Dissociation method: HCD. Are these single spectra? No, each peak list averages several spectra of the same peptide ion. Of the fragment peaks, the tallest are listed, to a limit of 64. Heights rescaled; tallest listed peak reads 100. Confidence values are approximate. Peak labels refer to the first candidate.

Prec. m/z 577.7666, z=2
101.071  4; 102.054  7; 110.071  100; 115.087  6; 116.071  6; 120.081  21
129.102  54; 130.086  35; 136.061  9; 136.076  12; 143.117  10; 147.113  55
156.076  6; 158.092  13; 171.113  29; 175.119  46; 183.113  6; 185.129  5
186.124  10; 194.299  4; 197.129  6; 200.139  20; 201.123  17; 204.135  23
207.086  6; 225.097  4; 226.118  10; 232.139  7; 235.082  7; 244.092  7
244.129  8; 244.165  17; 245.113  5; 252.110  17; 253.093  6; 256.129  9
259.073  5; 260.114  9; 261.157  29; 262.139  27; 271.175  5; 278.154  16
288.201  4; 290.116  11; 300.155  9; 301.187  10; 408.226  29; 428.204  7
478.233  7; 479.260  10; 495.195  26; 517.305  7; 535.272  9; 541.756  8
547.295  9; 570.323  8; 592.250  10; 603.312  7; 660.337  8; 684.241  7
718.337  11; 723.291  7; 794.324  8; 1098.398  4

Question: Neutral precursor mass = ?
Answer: 1153.519 Da, obtained as 2 × (m/z − 1.00728).

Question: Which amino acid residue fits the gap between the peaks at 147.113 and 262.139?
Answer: Spacing 115.026 -> aspartate (D), residue mass 115.027.

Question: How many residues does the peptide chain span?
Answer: It has 10 residues.

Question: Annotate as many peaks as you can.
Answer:
  101.071 Q immonium
  110.071 H immonium
  129.102 y1-H2O
  130.086 y1-NH3
  147.113 y1
  235.082 b2-NH3
  244.129 y2-H2O
  245.113 y2-NH3
  252.110 b2
  262.139 y2
  495.195 b4
  592.250 b5
  660.337 y6
  723.291 b6
  794.324 b7

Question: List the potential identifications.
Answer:
1) HNQDPMAVDK | near certain, 99%

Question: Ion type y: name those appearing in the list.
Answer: y1, y2 and y6.

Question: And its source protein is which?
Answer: Transaldolase B (talB, P0A870), residues 285 to 294.

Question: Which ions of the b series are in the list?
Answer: b2, b4, b5, b6 and b7.